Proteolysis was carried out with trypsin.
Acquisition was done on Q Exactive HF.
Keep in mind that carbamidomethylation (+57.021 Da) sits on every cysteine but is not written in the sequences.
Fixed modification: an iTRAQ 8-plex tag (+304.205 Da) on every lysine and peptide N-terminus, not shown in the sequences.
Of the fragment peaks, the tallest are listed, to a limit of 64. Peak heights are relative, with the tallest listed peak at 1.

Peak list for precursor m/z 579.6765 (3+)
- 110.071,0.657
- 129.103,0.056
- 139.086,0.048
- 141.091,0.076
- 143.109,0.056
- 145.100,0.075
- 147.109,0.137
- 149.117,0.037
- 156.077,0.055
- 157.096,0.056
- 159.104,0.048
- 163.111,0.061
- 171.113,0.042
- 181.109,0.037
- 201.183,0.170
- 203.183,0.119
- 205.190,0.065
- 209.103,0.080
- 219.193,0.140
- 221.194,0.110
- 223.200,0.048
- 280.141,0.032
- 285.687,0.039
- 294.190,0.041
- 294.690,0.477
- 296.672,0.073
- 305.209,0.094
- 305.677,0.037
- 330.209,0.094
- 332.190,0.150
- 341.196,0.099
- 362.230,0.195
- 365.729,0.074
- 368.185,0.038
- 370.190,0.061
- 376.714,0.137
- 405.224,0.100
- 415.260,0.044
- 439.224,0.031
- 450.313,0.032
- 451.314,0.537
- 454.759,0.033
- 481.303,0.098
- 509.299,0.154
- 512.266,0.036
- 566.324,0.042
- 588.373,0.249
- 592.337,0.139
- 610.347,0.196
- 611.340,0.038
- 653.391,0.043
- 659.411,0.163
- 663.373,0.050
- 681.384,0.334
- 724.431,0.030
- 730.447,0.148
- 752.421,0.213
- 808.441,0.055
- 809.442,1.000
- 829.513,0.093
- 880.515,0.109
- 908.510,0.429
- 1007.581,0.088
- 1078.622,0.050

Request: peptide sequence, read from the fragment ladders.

Precursor m/z 579.6765 at 3+ works out to 1736.008 Da neutral mass.

The y-ion series, read from the C-terminus, with a start of 19.018 (water plus a proton):
y1 451.314: +432.296 = K(+304.21)
y2 588.373: +137.059 = H
y3 659.411: +71.038 = A
y4 730.447: +71.036 = A
y5 829.513: +99.066 = V
What remains between the final y ion and the whole peptide (MH+)? 907.50 = an unresolved gap

b ions: N-terminus first, starting mass one proton (1.007):
b1 362.230: +361.223 = G with the terminal +304.21
b2 509.299: +147.069 = F
b3 610.347: +101.048 = T
b4 681.384: +71.037 = A
b5 752.421: +71.037 = A
b6 809.442: +57.021 = G
b7 908.510: +99.068 = V
b8 1007.581: +99.071 = V
b9 1078.622: +71.041 = A
Last b -> MH+ - H2O (whole peptide): 640.38 = an unresolved gap

This spectrum was matched to GFTAAGVVAAHK, which has a computed mass of 1736.019 Da.

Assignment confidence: 99%
Explained peaks: 809.442: b6; 110.071: imm(H); 451.314: y1; 294.690: y2++; 908.510: b7; 681.384: b4; 588.373: y2; 752.421: b5; 610.347: b3; 362.230: b1; 659.411: y3; 509.299: b2; 730.447: y4; 592.337: b3-H2O; 880.515: a7; 481.303: a2; 330.209: y3++; 305.209: cleaved tag; 829.513: y5; 1007.581: b8; 209.103: internal AH; 365.729: y4++; 157.096: internal GV; 129.103: internal GV-CO; 1078.622: b9; 663.373: b4-H2O; 415.260: y5++; 653.391: a4; 171.113: internal VA; 181.109: internal AH-CO; 280.141: internal AAH; 724.431: a5